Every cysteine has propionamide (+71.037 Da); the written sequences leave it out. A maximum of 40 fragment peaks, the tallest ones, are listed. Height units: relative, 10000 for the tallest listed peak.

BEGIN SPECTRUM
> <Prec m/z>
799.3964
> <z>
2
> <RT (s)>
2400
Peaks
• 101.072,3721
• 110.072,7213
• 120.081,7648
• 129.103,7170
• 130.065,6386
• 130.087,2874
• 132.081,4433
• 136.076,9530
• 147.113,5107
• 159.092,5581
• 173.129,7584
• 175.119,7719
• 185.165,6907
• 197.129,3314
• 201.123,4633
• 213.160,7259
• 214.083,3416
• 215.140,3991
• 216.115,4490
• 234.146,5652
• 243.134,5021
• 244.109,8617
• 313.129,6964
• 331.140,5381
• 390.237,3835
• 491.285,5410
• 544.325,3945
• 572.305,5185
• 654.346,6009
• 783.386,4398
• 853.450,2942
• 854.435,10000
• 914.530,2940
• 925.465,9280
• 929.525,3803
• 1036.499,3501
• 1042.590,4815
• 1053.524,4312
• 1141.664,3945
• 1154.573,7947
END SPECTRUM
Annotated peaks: 147.113: y(1), 234.146: y(2), 390.237: y(4), 491.285: y(5), 654.346: y(6), 783.386: y(7), 854.435: y(8), 925.465: y(9), 1053.524: y(10), 1154.573: y(11), 244.109: b(2), 331.140: b(3), 129.103: y(1)-H2O, 130.087: y(1)-NH3, 1036.499: y(10)-NH3, 313.129: b(3)-H2O, 216.115: a(2), 173.129: internal-SL-CO, 197.129: internal-LT-H2O, 201.123: internal-SL, 215.140: internal-LT, 101.072: Q immonium, 136.076: Y immonium, 159.092: W immonium
Leading candidate: GWSLTQAAEYTGVSK
Certainty: confident
Close rivals: n/a
Chemical formula: C71H108N18O24
Calculated mass: 1596.7784 Da
Mass error: -0.1 ppm
Backbone bonds with an ion: 12 of 14
Stretches of unproven order: G1-W2, G12-V13

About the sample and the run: enzyme=trypsin. Measured on Q Exactive.